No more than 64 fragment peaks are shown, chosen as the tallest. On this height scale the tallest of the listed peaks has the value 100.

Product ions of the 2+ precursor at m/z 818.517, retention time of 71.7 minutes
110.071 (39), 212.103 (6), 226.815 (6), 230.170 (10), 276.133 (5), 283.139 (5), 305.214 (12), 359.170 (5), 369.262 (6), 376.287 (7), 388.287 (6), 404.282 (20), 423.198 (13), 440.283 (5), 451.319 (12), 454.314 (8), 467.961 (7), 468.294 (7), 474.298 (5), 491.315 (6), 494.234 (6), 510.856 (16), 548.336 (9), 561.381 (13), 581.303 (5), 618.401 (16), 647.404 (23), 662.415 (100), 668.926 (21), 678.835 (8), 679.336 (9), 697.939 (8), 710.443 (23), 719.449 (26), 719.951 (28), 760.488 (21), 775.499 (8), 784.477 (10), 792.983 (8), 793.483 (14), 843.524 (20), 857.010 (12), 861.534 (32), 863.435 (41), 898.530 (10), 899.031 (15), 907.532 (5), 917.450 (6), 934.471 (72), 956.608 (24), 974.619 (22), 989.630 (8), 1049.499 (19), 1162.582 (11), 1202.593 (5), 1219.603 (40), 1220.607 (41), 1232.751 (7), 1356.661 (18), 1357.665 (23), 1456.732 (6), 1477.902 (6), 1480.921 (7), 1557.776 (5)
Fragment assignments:
intact tag 305.214
a1+ 376.287
b1+ 404.282
y1+ 451.319
b2+ 491.315
b3+ 548.336
b4+ 647.404
y3+ 662.415
b5+ 760.488
y4+ 775.499
b6-H2O+ 843.524
b6+ 861.534
b7-H2O+ 956.608
b7+ 974.619
y6+ 989.630
y9+ 1232.751
Candidate: (tmtpro)-VSGVLTIPNK(tmtpro) - 99%
PTMs: a TMTpro tag on the N-terminus and a TMTpro tag on K10
Molecular formula: C62[13C]14H132N14[15N]4O20
Theoretical neutral mass: 1635.0216 Da
Explained intensity: 32%
Cleavages seen: 8 of 9
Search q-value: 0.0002
Observed mass: 1635.019 Da
Probable second peptide in the scan: (tmtpro)-K(tmtpro)LGLTNTTFQTVHGLDAPGQFSTAR (4+), giving y5+ 581.303, y8+ 863.435, y9+ 934.471, y10+ 1049.499, y11+ 1162.582, y12+ 1219.603, y13+ 1356.661

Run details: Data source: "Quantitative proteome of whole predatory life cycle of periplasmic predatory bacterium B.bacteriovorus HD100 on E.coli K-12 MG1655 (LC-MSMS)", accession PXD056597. Sampled organism(s): Bdellovibrio bacteriovorus HD100. The digesting enzyme was trypsin. Recorded on Orbitrap Fusion Lumos.